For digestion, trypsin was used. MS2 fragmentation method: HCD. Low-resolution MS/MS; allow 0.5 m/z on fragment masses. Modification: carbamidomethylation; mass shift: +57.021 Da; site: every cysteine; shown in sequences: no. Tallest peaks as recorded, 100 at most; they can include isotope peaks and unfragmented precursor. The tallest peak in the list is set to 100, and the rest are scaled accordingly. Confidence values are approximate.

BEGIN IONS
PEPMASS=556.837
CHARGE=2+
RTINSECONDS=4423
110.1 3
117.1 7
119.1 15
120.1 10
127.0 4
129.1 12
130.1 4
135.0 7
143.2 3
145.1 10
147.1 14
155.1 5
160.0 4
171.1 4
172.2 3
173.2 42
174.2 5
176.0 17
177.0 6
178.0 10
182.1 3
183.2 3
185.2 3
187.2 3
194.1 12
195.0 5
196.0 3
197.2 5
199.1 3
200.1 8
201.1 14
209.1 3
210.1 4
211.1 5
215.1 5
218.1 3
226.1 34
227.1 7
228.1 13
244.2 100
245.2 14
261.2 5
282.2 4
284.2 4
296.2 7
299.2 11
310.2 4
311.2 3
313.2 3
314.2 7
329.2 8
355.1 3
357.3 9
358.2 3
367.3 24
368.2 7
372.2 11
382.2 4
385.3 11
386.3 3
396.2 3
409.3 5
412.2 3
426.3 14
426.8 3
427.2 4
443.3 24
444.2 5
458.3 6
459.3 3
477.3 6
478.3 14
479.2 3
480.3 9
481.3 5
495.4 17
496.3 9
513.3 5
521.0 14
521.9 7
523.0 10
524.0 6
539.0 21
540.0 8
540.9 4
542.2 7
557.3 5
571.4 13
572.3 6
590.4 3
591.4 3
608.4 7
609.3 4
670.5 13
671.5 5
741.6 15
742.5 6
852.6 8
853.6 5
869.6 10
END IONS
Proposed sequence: (+43.01)-TVQAVLTIPK - high
Modified residues: carbamylation on the N-terminus | Elemental formula: C50H89N13O15 | Calculated monoisotopic mass: 1111.6601 Da | Explained intensity: 37% | Bond coverage: 8 of 9 | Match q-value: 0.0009
Marked peaks:
| m/z | ion |
|---|---|
| 117.1 | a1+ |
| 129.1 | y1-H2O+ |
| 145.1 | b1+ |
| 147.1 | y1+ |
| 226.1 | b2-H2O+ or y2-H2O+ |
| 244.2 | y2+ or b2+ |
| 355.1 | b3-NH3+ |
| 357.3 | y3+ |
| 358.2 | y3+ isotope |
| 372.2 | b3+ |
| 426.3 | b4-NH3+ |
| 443.3 | b4+ |
| 444.2 | b4+ isotope |
| 458.3 | y4+ |
| 571.4 | y5+ |
| 572.3 | y5+ isotope |
| 670.5 | y6+ |
| 671.5 | y6+ isotope |
| 741.6 | y7+ |
| 742.5 | y7+ isotope |
| 852.6 | b8-NH3+ or y8-NH3+ |
| 869.6 | y8+ |